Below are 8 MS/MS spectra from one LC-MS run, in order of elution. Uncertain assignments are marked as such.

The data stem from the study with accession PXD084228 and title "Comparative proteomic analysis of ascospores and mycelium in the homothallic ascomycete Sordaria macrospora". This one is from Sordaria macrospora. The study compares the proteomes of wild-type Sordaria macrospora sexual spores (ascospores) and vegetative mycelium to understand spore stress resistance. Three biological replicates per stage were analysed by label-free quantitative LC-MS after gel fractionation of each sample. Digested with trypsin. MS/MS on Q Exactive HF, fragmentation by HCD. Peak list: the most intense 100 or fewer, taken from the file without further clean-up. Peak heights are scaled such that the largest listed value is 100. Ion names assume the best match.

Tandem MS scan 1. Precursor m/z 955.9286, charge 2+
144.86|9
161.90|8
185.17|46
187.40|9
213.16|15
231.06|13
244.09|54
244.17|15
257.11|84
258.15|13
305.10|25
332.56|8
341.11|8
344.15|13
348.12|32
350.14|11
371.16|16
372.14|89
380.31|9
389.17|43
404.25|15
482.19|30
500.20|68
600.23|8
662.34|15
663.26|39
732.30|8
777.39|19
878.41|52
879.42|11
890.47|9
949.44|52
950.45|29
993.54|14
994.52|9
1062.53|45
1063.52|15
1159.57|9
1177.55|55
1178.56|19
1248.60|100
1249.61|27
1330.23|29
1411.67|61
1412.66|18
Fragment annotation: [(231.06, "int DD"), (244.09, "int DQ"), (257.11, "b2"), (258.15, "y2-18"), (344.15, "a3"), (350.14, "int YAD"), (372.14, "b3"), (404.25, "y3"), (482.19, "b4-18"), (500.20, "b4"), (662.34, "y5"), (663.26, "b5"), (878.41, "y7"), (879.42, "y7 M+1"), (949.44, "y8"), (950.45, "y8 M+1"), (1062.53, "y9"), (1063.52, "y9 M+1"), (1159.57, "y10-18"), (1177.55, "y10"), (1178.56, "y10 M+1"), (1248.60, "y11"), (1249.61, "y11 M+1"), (1411.67, "y12")]
First choice: (fo)-LDDQYADLASEEEKEK
P(correct): 90%
Calculated mass: 1909.8429 Da | Bonds covered: 10 of 15 | Neutral mass: 1909.843 Da | Stretches of unproven order: L1-D2, S10-E11, K14-K16

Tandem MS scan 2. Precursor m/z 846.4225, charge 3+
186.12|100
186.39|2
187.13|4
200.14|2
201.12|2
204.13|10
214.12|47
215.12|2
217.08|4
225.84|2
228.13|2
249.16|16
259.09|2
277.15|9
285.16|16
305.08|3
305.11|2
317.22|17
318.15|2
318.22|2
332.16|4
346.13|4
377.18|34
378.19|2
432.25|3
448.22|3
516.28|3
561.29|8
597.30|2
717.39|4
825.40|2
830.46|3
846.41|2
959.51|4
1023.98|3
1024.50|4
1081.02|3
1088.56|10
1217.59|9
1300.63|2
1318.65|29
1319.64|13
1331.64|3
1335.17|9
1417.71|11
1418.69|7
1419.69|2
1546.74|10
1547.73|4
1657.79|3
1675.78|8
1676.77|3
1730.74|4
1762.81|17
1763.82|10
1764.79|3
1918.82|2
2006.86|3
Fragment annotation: [(186.12, "a2"), (187.13, "a2 M+1"), (200.14, "int NL-28"), (201.12, "int LS"), (204.13, "y2"), (214.12, "b2"), (215.12, "b2 M+1"), (217.08, "int SE"), (228.13, "int NL"), (249.16, "int YL-28"), (259.09, "int EE"), (277.15, "int YL"), (285.16, "int LGN"), (317.22, "y3"), (318.22, "y3 M+1"), (346.13, "int SEE"), (377.18, "b3"), (378.19, "b3 M+1"), (432.25, "y4"), (448.22, "int YLGN"), (561.29, "y5"), (717.39, "y6"), (830.46, "y7"), (959.51, "y8"), (1023.98, "y18^2+"), (1088.56, "y9"), (1217.59, "y10"), (1300.63, "y11-18"), (1318.65, "y11"), (1417.71, "y12"), (1546.74, "y13"), (1547.73, "y13 M+1"), (1657.79, "y14-18"), (1675.78, "y14"), (1762.81, "y15"), (1763.82, "y15 M+1")]
First choice: NVYLGNLSEEVTEEELREDLGK isolated at M+1
P(correct): 95%
Calculated mass: 2535.2340 Da | Bonds covered: 17 of 21 | Neutral mass: 2536.246 Da (M+1 peak) | Stretches of unproven order: N1-V2, G5-L7, G21-K22

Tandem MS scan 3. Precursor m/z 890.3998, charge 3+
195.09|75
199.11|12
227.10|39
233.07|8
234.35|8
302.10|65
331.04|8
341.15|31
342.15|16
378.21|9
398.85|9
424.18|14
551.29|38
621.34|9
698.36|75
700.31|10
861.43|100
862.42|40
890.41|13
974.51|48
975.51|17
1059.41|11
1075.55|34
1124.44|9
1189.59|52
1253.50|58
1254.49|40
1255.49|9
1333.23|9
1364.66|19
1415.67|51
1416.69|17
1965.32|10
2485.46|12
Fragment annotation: [(195.09, "b2"), (199.11, "int EP-28"), (227.10, "int EP"), (341.15, "b6-18^2+"), (342.15, "b3"), (551.29, "y5"), (698.36, "y6"), (861.43, "y7"), (974.51, "y8"), (975.51, "y8 M+1"), (1075.55, "y9"), (1124.44, "b9"), (1189.59, "y10"), (1253.50, "b10"), (1415.67, "y12"), (1416.69, "y12 M+1")]
First choice: GHFYGHYDFEPENTLYFFTAGR isolated at M+1
P(correct): 90%
Calculated mass: 2667.1819 Da | Bonds covered: 10 of 21 | Neutral mass: 2668.178 Da (M+1 peak) | Stretches of unproven order: G1-H2, Y4-F9, P11-E12, F18-R22

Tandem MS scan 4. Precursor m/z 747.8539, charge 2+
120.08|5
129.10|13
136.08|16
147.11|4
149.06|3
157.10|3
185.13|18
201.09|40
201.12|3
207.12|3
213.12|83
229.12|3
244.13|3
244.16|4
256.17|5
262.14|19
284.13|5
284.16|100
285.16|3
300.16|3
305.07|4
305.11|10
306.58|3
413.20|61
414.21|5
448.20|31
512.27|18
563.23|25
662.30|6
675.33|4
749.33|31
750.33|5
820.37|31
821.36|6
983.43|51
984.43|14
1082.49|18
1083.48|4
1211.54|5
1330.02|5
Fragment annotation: [(129.10, "y1-18"), (136.08, "imm Y"), (147.11, "y1"), (185.13, "a2"), (201.09, "int AE"), (201.12, "int EV-28"), (213.12, "b2"), (229.12, "int EV"), (244.13, "y2-18"), (256.17, "a3"), (262.14, "y2"), (284.16, "b3"), (285.16, "b3 M+1"), (300.16, "int AEV"), (413.20, "b4"), (414.21, "b4 M+1"), (448.20, "y4"), (512.27, "b5"), (563.23, "y5"), (662.30, "y6"), (675.33, "b6"), (820.37, "y8"), (983.43, "y9"), (1082.49, "y10"), (1083.48, "y10 M+1"), (1211.54, "y11")]
First choice: (fo)-ALAEVYASVDGEDK
P(correct): 90%
Calculated mass: 1493.6886 Da | Bonds covered: 10 of 13 | Neutral mass: 1493.693 Da | Stretches of unproven order: A1-L2, A7-S8, G11-E12

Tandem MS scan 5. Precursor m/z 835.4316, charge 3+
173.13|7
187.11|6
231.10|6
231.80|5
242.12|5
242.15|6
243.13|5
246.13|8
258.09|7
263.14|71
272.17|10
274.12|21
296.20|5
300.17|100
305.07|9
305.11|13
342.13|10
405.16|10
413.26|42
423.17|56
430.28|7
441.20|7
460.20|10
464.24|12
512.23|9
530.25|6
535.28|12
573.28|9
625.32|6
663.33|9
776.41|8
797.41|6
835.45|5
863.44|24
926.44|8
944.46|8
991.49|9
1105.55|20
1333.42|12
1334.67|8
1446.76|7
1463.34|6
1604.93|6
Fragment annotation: [(231.10, "a2"), (342.13, "b3-18"), (441.20, "b4-18"), (464.24, "y4"), (512.23, "b5-18"), (530.25, "b5"), (535.28, "y5"), (625.32, "b6-18"), (663.33, "y6"), (776.41, "y7"), (797.41, "b8-18"), (863.44, "y8"), (926.44, "b9-18"), (944.46, "b9"), (991.49, "y9"), (1105.55, "y10"), (1446.76, "y13")]
First choice: EETVALTAEILDLNQSIQASTEK isolated at M+1
P(correct): 90%
Calculated mass: 2502.2701 Da | Bonds covered: 10 of 22 | Neutral mass: 2503.273 Da (M+1 peak) | Stretches of unproven order: E1-A5, L6-E9, L11-L13, S20-K23

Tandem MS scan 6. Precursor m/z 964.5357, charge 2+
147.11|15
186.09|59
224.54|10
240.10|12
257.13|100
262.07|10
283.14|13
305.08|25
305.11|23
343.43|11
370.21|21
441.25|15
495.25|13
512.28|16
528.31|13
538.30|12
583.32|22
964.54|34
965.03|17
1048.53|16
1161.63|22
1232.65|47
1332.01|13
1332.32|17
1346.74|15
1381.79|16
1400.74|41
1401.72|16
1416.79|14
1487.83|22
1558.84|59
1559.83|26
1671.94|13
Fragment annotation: [(147.11, "y1"), (186.09, "b2"), (240.10, "b3-17"), (257.13, "b3"), (283.14, "int PNA"), (370.21, "b4"), (441.25, "b5"), (495.25, "b6-17"), (512.28, "b6"), (528.31, "y5"), (583.32, "b7"), (1048.53, "y10"), (1161.63, "y11"), (1232.65, "y12"), (1400.74, "b15"), (1416.79, "y14"), (1487.83, "y15"), (1558.84, "y16"), (1559.83, "y16 M+1"), (1671.94, "y17")]
First choice: NAAIAAALAIAEAINPNAVK and a sodium ion in place of a proton (+21.982 Da), position not fixed by the fragments
P(correct): 90%
Neutral mass: 1927.057 Da

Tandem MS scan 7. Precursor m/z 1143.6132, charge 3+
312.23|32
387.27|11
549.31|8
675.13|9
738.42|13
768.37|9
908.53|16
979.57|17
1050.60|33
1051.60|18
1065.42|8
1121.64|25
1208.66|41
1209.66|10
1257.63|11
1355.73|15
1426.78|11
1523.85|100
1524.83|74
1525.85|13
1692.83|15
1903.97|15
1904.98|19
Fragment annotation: [(312.23, "b3"), (387.27, "y3"), (738.42, "y6"), (908.53, "y8"), (979.57, "y9"), (1050.60, "y10"), (1051.60, "y10 M+1"), (1121.64, "y11"), (1208.66, "y12"), (1209.66, "y12 M+1"), (1355.73, "y13"), (1426.78, "y14"), (1692.83, "b15"), (1904.98, "b17")]
First choice: VIVATYFGDIVHN(deam)FDVLPAFSAAAGLHVDLVR isolated at M+1
P(correct): 70%
Also possible: VIVATYFGDIVHNFDVLPAFSAAAGLHVDLVR isolated at M+2 (20%)
Deamidation and a 13C precursor both add about 1 Da.
Neutral mass: 3427.818 Da (M+1 peak)

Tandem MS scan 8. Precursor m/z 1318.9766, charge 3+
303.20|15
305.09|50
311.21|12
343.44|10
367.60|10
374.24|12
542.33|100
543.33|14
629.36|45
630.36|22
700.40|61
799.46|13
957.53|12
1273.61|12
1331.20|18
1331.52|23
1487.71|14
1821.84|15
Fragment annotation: [(303.20, "y3"), (374.24, "y4"), (542.33, "y6"), (543.33, "y6 M+1"), (629.36, "y7"), (630.36, "y7 M+1"), (700.40, "y8"), (799.46, "y9"), (957.53, "y11"), (1273.61, "y14"), (1487.71, "y16")]
First choice: GETEPVAFTLAAVEEAQQYVFWDVDNSSAVASPAAVGK isolated at M+1
P(correct): 50%
Neutral mass: 3953.908 Da (M+1 peak)